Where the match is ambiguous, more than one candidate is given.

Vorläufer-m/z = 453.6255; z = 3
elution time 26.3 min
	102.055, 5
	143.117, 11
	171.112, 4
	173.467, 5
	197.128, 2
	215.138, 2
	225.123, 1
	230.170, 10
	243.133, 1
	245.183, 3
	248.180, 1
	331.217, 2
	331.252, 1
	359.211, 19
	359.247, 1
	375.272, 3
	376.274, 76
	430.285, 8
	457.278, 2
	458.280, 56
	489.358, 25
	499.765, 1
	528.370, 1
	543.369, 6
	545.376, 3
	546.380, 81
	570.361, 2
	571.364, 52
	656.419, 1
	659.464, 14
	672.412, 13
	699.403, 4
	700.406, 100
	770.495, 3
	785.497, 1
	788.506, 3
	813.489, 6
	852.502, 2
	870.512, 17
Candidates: {"[TMT6plex]-EVIELGLK[TMT6plex]": "99%"}
Modifications: a TMT 6/10/11-plex tag on the N-terminus and a TMT 6/10/11-plex tag on K8
Calculated mass: 1357.8586 Da
Backbone bonds with an ion: 7 of 7
Order not fixed by the main ion series: none
Peak labels:
| m/z | ion |
|---|---|
| 700.406 | b4 |
| 546.380 | y3 |
| 376.274 | y1 |
| 458.280 | b2 |
| 571.364 | b3 |
| 489.358 | y2 |
| 359.211 | b1 |
| 870.512 | b6 |
| 659.464 | y4 |
| 672.412 | a4 |
| 143.117 | int. LG-CO |
| 230.170 | whole tag |
| 430.285 | a2 |
| 813.489 | b5 |
| 543.369 | a3 |
| 102.055 | E immonium |
| 171.112 | int. LG |
| 770.495 | y5-H2O |
| 788.506 | y5 |
| 245.183 | y2^2 |
| 215.138 | int. IE-CO |
| 331.217 | a1 |
| 852.502 | b6-H2O |
| 785.497 | a5 |
| 225.123 | int. IE-H2O |
| 359.247 | y1-NH3 |
| 528.370 | y3-H2O |
| 243.133 | int. IE |

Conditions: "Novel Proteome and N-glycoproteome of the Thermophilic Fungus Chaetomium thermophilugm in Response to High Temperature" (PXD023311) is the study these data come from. The sample was prepared from Thermochaetoides thermophila. Sample details: strain: CGMCC 3.17990; material: mycelium; medium: CCM medium; time: 3 days growth; temperature: 30, 50 and 55 °C mixed in one TMT set; fraction: 2. The protein sample was treated with trypsin for digestion. The fragmentation method was HCD, and the measurements were made on Q Exactive Plus.